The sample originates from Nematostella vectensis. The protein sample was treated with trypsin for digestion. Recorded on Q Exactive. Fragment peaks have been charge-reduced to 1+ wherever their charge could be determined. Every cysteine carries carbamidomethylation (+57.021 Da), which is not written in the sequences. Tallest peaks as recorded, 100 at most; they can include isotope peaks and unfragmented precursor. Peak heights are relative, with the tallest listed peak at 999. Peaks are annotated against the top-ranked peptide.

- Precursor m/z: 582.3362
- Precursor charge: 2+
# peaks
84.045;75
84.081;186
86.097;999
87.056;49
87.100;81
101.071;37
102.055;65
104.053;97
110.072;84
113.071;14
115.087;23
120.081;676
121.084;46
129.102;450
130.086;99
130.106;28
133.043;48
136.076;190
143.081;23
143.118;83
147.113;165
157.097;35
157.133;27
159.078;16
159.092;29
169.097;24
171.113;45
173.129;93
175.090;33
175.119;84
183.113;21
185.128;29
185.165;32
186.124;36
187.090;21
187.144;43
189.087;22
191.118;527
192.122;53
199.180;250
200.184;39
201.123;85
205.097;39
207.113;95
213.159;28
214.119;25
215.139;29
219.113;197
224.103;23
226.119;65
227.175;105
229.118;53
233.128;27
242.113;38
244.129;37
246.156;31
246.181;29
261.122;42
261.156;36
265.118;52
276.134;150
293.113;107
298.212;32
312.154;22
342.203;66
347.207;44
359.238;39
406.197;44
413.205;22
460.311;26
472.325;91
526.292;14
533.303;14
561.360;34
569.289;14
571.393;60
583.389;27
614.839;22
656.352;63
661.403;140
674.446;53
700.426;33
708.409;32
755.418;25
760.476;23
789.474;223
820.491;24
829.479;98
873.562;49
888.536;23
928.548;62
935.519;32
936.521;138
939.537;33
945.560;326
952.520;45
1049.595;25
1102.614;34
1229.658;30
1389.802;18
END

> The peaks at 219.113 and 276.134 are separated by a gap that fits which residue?
The interval measures 57.021 and matches glycine (G), residue mass 57.021.

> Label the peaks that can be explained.
ion	m/z
y1+ +K	147.113
y2+ +V	246.181
y4+ +TL	460.311
y5+ +T	561.360
y6+ +L	674.446
y7+ +D	789.474
y8+ +V	888.536
y9+ +G	945.560
b2+ +AF	219.113
b3+ +G	276.134
y1-H2O+	129.102
y1-NH3+	130.086
a2+	191.118
int. GV	157.097
int. LV-CO	185.165
int. LT-CO	187.144
int. DL-CO	201.123
int. FG	205.097
int. LV	213.159
int. LT	215.139
int. DL	229.118
imm. K-NH3	84.081
imm. L/I	86.097
imm. F	120.081
imm. L/I isotope	87.100
imm. F isotope	121.084
y1-H2O+ isotope	130.106
a2+ isotope	192.122

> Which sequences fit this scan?
AFGVDLTTLVK (very high, 99%)

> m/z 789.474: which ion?
m/z: 789.474 | Ion: y7+ | Description: the last 7 residues (DLTTLVK), charge 1+

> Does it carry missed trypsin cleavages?
Zero.